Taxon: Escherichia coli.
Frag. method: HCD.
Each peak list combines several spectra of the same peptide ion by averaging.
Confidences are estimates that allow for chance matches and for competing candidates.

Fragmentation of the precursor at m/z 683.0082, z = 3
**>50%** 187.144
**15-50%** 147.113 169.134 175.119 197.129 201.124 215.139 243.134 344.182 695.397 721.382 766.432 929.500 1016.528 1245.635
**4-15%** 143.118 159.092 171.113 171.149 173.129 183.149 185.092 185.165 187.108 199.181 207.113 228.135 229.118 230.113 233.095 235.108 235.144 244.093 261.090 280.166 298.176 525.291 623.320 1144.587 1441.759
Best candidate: TLEMMPVTQSYAGLNVHR
Confidence in the match: 99%
Modified residues: none | Cleavages seen: 11 of 17 | From protein: NADP-dependent 3-hydroxy acid dehydrogenase YdfG (ydfG, P39831) | Protein's organism: Escherichia coli | Residues the ladder does not order: T1-L2, P6-V7, G13-L14, N15-H17
Interpreted peaks:
- 175.119: y1
- 525.291: y4
- 695.397: y6
- 766.432: y7
- 929.500: y8
- 1016.528: y9
- 1144.587: y10
- 1245.635: y11
- 623.320: y11++
- 1441.759: y13
- 721.382: y13++
- 215.139: b2
- 344.182: b3
- 197.129: b2-H2O
- 187.144: a2
- 143.118: int. GL-CO
- 171.113: int. GL
- 173.129: int. VT-CO
- 201.124: int. VT
- 207.113: int. YA-CO
- 228.135: int. LN
- 230.113: int. TQ
- 233.095: int. EM-CO
- 235.108: int. YA
- 243.134: int. LE
- 261.090: int. EM
- 280.166: int. PVT-H2O
- 298.176: int. PVT